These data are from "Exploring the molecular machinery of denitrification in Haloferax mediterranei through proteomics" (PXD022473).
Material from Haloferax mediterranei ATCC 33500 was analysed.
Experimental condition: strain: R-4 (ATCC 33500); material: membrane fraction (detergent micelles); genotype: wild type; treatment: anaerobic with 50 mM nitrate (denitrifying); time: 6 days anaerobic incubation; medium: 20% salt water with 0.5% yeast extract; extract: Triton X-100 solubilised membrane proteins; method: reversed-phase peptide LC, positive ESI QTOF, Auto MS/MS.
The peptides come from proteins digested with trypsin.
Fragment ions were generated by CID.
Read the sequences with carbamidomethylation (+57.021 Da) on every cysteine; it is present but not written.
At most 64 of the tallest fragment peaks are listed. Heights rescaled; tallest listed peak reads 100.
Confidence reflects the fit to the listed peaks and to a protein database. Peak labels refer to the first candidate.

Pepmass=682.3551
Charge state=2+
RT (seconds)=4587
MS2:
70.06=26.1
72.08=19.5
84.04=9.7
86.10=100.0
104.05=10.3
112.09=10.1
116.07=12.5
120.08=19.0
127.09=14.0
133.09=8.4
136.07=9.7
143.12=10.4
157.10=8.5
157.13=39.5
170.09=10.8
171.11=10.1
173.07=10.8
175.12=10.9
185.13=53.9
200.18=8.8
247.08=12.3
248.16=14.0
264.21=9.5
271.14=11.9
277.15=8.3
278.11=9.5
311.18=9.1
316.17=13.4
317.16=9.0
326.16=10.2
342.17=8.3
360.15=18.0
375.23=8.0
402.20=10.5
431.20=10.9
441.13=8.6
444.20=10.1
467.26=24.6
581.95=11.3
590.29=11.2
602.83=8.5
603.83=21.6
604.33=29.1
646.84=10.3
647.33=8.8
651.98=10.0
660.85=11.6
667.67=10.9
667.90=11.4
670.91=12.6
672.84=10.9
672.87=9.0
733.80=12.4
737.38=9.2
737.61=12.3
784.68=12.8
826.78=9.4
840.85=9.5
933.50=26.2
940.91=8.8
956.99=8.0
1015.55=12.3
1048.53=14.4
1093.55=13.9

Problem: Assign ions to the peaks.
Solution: {"248.16": "y2 +TK", "737.38": "y6", "933.50": "y8 +PV", "467.26": "y8 2+", "1048.53": "y9 +D", "590.29": "y10 2+ +M", "646.84": "y11 2+ +L", "185.13": "b2 +AL", "316.17": "b3 +M", "431.20": "b4 +D", "157.13": "a2", "247.08": "internal MD", "70.06": "imm P", "72.08": "imm V", "84.04": "imm E-H2O", "86.10": "imm L/I", "104.05": "imm M", "120.08": "imm F"}

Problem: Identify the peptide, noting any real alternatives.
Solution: ALMDPVENFVTK (confidence 0.99)

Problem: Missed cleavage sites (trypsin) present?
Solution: No missed sites.